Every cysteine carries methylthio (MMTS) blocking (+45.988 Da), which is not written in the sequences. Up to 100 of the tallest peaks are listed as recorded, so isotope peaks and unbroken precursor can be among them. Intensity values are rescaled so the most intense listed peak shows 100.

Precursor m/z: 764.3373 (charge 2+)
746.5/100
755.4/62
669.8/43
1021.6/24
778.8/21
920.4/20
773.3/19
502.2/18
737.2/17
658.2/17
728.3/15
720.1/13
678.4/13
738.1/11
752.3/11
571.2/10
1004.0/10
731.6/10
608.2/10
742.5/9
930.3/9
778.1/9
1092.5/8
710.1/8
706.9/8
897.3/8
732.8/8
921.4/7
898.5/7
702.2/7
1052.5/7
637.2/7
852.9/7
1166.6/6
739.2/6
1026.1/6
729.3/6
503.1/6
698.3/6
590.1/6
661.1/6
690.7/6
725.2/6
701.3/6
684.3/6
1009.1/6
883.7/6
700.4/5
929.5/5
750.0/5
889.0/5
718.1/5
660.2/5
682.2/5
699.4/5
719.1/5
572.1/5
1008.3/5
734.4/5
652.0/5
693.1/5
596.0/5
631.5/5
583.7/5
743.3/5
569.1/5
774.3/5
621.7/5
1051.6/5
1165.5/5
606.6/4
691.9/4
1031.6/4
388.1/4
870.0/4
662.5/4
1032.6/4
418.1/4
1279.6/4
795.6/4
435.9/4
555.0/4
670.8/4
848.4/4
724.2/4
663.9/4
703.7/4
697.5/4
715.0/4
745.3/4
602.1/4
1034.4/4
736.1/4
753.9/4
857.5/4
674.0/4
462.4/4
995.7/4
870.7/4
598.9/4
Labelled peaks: 388.1 is y3 | 502.2 is y4 | 658.2 is y6 | 773.3 is y7 | 920.4 is y8 | 1021.6 is y9 | 1092.5 is y10 | 678.4 is y12^2+ | 608.2 is b6 | 418.1 is b4-18 | 590.1 is b6-18 | 737.2 is b7-18 | 1008.3 is b10-18 | 755.4 is parent-18^2+ | 503.1 is y4 isotope | 774.3 is y7 isotope | 921.4 is y8 isotope
Peptide: TANCATFDGVNNVR
Confidence: 0.99
Theoretical neutral mass: 1526.6606 Da
Share of listed intensity explained: 28%
Bond coverage: 8 of 13
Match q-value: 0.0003
Observed mass: 1526.660 Da
Residues the ladder does not order: T1-A2, N3-C4, G9-V10, N12-R14

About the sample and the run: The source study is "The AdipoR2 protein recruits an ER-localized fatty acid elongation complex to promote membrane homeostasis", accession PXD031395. Species in the dataset: Caenorhabditis elegans and Homo sapiens. Recorded for this sample: material: whole worms; extract: anti-HA immunoprecipitate; method: Orbitrap Fusion, CID ion trap. The protease used was trypsin. The peptide ions were fragmented by CID. Fragment masses are of low resolution, good to about 0.5 m/z.